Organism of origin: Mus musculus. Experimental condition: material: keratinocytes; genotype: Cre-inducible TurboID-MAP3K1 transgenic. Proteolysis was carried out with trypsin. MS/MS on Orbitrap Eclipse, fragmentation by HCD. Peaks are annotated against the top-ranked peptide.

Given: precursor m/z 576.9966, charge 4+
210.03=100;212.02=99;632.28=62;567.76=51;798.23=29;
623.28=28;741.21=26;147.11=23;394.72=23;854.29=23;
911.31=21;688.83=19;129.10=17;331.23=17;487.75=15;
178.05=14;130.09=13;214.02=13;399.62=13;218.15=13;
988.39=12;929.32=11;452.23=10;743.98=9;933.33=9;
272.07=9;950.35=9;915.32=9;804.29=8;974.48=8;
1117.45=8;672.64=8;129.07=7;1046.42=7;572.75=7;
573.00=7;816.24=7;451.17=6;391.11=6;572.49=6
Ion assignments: 147.11 -> y1; 218.15 -> y2; 331.23 -> y3; 394.72 -> y7^2; 452.23 -> y8^2; 974.48 -> y9; 487.75 -> y9^2; 567.76 -> y10^2; 632.28 -> y11^2; 688.83 -> y12^2; 672.64 -> y17^3; 816.24 -> b6; 929.32 -> b7; 129.10 -> y1-18; 130.09 -> y1-17; 623.28 -> y11-18^2; 272.07 -> b2-18; 798.23 -> b6-18; 399.62 -> b6-18^2; 911.31 -> b7-18; 572.49 -> precursor-18^4; 572.75 -> precursor-18^4 13C; 573.00 -> precursor-18^4 13C2
Top hit: EC[Carbamidomethyl]C[Carbamidomethyl]H[Carbamidomethyl]GDLLEC[Carbamidomethyl]ADDRADLAK 40% / EC[Carbamidomethyl]C[Carbamidomethyl]HGD[Carbamidomethyl]LLEC[Carbamidomethyl]ADDRADLAK 25% / [Carbamidomethyl]-EC[Carbamidomethyl]C[Carbamidomethyl]HGDLLEC[Carbamidomethyl]ADDRADLAK 5%
Measured neutral mass: 2303.957 Da